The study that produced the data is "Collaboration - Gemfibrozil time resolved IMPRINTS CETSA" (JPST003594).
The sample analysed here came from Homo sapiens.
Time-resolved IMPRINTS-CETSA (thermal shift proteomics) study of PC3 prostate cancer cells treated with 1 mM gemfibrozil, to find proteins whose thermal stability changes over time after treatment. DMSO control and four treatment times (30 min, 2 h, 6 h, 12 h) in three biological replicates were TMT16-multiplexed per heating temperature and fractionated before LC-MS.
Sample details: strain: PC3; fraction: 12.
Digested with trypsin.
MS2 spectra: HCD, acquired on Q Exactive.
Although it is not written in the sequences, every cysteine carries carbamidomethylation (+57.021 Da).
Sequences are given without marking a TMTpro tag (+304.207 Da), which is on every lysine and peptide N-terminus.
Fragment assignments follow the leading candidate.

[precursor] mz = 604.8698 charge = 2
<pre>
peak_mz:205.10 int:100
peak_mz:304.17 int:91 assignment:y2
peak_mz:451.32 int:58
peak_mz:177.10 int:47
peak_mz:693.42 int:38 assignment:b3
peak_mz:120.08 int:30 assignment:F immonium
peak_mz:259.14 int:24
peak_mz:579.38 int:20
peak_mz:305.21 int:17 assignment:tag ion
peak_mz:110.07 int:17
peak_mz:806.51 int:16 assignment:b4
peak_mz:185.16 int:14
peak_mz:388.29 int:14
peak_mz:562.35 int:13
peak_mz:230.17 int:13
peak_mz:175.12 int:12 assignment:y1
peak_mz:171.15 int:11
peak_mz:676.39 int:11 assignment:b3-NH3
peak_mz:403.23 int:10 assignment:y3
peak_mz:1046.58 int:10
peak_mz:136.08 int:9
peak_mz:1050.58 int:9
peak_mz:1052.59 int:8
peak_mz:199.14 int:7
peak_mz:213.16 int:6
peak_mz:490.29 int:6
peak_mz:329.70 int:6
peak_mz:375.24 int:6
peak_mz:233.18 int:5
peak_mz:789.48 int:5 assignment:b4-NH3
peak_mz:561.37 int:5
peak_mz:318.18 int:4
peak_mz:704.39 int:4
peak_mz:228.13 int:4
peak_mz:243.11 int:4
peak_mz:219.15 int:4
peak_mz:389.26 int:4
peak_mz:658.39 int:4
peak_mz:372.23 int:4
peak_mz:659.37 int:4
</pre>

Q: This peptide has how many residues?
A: Residue count: 7.

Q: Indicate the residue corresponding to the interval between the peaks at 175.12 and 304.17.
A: Gap of 129.05 observed, consistent with residue mass 129.04 for glutamate (E).

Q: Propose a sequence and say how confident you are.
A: FQLIVER
Estimated probability: 0.85
Not ruled out: none in contention